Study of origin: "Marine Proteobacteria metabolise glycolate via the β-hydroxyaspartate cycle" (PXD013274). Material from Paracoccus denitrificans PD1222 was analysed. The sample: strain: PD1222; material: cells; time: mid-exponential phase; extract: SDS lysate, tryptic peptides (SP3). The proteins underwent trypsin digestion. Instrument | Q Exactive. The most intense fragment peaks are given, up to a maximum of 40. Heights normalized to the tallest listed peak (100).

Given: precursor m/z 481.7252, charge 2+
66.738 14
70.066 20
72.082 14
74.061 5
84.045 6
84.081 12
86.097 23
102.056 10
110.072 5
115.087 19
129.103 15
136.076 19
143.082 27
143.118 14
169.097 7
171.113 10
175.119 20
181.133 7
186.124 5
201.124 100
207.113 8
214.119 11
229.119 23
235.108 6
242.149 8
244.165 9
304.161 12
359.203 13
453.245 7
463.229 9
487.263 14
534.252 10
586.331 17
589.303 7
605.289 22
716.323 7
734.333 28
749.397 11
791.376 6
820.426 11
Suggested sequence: DLEATEER, very strong, 99%
Molecular formula: C38H63N11O18; Theoretical neutral mass: 961.4353 Da; Intensity explained: 45%; Cleavages seen: 5 of 7; Protein: DNA repair protein RecN (Pden_4484, A1BAK4); Residues: 293-300; Species: Paracoccus denitrificans; Neutral mass: 961.436 Da; Stretches of unproven order: D1-L2, T5-E6
Assignments:
66.738 14 ?
70.066 20 ?
72.082 14 ?
74.061 5 imm(T)
84.045 6 imm(E-H2O)
84.081 12 ?
86.097 23 imm(L/I)
102.056 10 imm(E)
110.072 5 ?
115.087 19 ?
129.103 15 ?
136.076 19 ?
143.082 27 ?
143.118 14 ?
169.097 7 ?
171.113 10 ?
175.119 20 y1
181.133 7 ?
186.124 5 ?
201.124 100 a2
207.113 8 ?
214.119 11 ?
229.119 23 b2
235.108 6 ?
242.149 8 ?
244.165 9 ?
304.161 12 y2
359.203 13 ?
453.245 7 ?
463.229 9 ?
487.263 14 ?
534.252 10 y4
586.331 17 ?
589.303 7 ?
605.289 22 y5
716.323 7 y6-H2O
734.333 28 y6
749.397 11 ?
791.376 6 ?
820.426 11 ?